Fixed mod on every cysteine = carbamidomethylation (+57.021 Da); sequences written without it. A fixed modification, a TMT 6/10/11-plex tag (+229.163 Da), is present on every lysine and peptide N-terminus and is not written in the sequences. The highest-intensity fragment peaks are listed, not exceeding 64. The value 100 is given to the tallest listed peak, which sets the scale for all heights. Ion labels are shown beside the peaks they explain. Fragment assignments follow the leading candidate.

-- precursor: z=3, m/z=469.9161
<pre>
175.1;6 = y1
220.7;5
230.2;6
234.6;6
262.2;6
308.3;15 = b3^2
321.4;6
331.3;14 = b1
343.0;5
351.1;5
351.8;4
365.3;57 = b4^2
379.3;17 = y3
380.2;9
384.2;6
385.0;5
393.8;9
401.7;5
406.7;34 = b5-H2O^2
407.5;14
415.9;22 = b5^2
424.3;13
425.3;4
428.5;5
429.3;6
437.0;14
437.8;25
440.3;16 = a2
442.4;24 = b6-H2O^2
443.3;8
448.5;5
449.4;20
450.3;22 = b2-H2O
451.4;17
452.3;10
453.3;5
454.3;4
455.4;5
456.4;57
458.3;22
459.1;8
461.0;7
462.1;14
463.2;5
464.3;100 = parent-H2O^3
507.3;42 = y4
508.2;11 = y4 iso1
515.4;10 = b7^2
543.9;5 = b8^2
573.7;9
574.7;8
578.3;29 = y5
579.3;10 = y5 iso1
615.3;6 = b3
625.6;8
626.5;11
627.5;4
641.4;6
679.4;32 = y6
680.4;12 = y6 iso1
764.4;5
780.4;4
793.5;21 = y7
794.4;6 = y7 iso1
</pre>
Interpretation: THFNTAQGFR (99%)
Mods: only the fixed ones | Elemental formula: C60[13C]4H95N18[15N]O17 | Monoisotopic mass: 1406.7258 Da | Precursor mass error: +0.5 ppm | Share of listed intensity explained: 56% | Protein: 2'-5'-oligoadenylate synthase 1 (OAS1, P00973) | Species: Homo sapiens | Observed mass: 1406.726 Da | Order taken from the database: H2-F3

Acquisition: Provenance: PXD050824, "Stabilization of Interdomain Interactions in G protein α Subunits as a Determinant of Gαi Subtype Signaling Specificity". Sample origin: Homo sapiens. Enzyme used for proteolysis: trypsin. Acquisition: CID on Orbitrap Fusion. The fragment scans are low resolution (about ±0.5 m/z).